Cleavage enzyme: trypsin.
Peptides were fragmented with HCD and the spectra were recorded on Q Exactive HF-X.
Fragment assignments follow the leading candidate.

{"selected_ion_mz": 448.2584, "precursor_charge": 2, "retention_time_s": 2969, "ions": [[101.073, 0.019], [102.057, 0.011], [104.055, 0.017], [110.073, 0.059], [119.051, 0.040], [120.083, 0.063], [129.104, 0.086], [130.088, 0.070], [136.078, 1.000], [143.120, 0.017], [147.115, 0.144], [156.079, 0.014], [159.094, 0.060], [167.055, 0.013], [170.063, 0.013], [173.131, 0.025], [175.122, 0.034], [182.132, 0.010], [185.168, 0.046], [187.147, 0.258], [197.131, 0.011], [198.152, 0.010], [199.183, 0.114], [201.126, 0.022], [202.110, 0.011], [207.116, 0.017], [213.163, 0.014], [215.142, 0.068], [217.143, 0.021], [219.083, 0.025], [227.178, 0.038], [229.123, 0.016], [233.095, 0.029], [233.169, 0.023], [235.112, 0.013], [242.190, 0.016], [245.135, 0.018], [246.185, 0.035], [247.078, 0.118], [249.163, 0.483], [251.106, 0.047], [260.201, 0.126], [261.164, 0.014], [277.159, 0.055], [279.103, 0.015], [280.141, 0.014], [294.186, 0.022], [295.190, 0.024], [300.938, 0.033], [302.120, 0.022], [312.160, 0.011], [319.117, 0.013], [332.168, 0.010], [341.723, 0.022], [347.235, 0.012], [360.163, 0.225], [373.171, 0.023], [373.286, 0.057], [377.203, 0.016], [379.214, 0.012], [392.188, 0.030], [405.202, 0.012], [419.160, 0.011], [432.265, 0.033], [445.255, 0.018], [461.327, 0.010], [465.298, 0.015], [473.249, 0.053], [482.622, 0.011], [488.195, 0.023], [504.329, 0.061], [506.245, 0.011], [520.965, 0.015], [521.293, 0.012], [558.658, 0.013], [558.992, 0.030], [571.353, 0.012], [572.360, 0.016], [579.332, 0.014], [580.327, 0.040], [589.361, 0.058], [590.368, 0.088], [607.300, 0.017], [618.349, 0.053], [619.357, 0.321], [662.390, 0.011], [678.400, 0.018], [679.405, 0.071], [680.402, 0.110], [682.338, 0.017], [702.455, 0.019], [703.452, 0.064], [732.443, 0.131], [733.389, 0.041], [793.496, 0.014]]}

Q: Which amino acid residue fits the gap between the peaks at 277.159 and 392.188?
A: The peaks are 115.029 apart, matching aspartate (D) with residue mass 115.027.

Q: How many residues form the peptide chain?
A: Length: 7 residues.

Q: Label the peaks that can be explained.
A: 147.115 = y1 +K; 260.201 = y2 +I; 373.286 = y3 +L; 504.329 = y4 +M; 619.357 = y5 +D; 732.443 = y6 +I; 277.159 = b2 +YI; 392.188 = b3 +D; 129.104 = y1-H2O; 130.088 = y1-NH3; 242.190 = y2-H2O; 249.163 = a2; 199.183 = internal LI-CO; 201.126 = internal ID-CO; 219.083 = internal DM-CO; 227.178 = internal LI; 229.123 = internal ID; 245.135 = internal ML; 247.078 = internal DM; 360.163 = internal IDM; 473.249 = internal IDML; 104.055 = imm M; 136.078 = imm Y

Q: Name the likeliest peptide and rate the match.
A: YIDMLIK
Confidence: near certain

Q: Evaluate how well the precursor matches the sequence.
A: m/z calculated: 448.2515. Resulting error: +15.4 ppm.